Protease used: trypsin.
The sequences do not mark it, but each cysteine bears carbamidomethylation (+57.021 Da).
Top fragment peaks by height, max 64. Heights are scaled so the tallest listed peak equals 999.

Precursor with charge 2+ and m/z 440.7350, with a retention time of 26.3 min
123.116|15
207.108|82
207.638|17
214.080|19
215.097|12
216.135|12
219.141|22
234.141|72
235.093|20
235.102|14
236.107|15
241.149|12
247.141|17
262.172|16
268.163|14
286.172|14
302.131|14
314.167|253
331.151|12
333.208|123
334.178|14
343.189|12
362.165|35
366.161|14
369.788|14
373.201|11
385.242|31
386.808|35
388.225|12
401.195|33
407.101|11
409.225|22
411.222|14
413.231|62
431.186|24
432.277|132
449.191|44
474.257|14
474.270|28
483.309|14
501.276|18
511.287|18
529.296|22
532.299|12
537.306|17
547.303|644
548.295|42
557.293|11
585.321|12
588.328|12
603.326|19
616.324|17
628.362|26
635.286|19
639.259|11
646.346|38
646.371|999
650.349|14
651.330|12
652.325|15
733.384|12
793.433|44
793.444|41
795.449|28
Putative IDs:
* SFVDVVSK	very high
Chemical formula: C40H65N9O13
Monoisotopic mass: 879.4702 Da
Precursor mass error: -16.7 ppm
Intensity explained: 76%
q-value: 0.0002
Precursor neutral mass: 879.455 Da
Annotation: {"a2+": 207.108, "y4-H2O++": 207.638, "y2-H2O+": 216.135, "y2+": 234.141, "b2+": 235.102, "internal FV": 247.141, "internal VVS-H2O": 268.163, "internal VVS": 286.172, "internal VDV": 314.167, "y3+": 333.208, "b3+": 334.178, "internal FVD": 362.165, "y7-H2O++": 388.225, "b4-H2O+": 431.186, "y4+": 432.277, "b4+": 449.191, "y5-H2O+": 529.296, "y5+": 547.303, "y6-H2O+": 628.362, "y6+": 646.371, "y7+": 793.444}